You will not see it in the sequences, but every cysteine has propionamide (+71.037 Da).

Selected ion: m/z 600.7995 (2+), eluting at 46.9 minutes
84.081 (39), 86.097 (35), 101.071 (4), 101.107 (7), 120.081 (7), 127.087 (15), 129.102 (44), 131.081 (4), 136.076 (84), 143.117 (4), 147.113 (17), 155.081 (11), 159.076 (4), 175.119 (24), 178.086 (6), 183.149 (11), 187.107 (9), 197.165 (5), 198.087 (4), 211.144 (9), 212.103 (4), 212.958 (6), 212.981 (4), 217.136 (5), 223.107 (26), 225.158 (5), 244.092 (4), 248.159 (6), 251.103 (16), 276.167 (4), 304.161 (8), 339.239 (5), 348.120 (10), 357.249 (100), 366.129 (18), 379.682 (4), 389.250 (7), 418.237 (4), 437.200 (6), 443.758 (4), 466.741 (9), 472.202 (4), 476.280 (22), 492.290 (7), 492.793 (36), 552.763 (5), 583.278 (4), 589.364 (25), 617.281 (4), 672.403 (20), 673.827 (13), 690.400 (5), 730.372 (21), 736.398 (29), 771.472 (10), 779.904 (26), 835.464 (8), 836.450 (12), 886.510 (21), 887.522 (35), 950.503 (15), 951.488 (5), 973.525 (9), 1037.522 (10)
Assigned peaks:
175.119	y1 +R
276.167	y2 +T
389.250	y3 +L
476.280	y4 +S
589.364	y5 +L
736.398	y6 +M(+15.99)
835.464	y7 +V
418.237	y7(2+)
950.503	y8 +D
1037.522	y9 +S
251.103	b2 +YS
366.129	b3 +D
672.403	y6-CH4SO
771.472	y7-CH4SO
466.741	y8-H2O(2+)
973.525	y9-CH4SO
348.120	b3-H2O
223.107	a2
86.097	Imm-L/I
136.076	Imm-Y
Top hit: YSDVM(+15.99)LSLTR
Estimated confidence: almost certain, 99%
Runners-up: -
Molecular formula: C51H85N13O18S | Theoretical neutral mass: 1199.5856 Da | Precursor mass error: -1.0 ppm | Bonds covered: 9 of 9 | Protein match: Thiopurine S-methyltransferase (TPMT, Q17QQ2) | Taxon: Bos taurus | Neutral mass: 1199.584 Da | Residues whose order the peaks leave open: none

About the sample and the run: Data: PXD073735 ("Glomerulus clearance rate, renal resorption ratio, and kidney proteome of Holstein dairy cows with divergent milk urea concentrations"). Species sampled: Bos taurus. Sample conditions: strain: German Holstein; material: kidney cortex and medulla; medium: total mixed ration, 15% crude protein. The proteins were cleaved with trypsin. Spectra from Q Exactive HF.